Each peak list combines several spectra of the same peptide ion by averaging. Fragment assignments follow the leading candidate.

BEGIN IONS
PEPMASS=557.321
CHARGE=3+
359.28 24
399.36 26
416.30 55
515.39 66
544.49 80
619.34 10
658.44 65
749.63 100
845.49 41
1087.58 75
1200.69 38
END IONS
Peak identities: y3-NH3 at 399.36; y3 at 416.30; y4 at 515.39; y9^2 at 544.49; b12-NH3^2 or b12-H2O^2 at 619.34; y13^2 at 749.63; y9 at 1087.58; y10 at 1200.69
Leading candidate: ATALILDKDDVVQLR
How sure: 90%
Mods: none | Calculated mass: 1668.9410 Da | Explained intensity: 78% | Bond coverage: 5 of 14 | From protein: Multidrug resistance protein MdtE (mdtE, P37636) | Location: 317-331

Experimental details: Source organism: Escherichia coli. Acquired with HCD fragmentation. Fragment masses are of low resolution, good to about 0.5 m/z.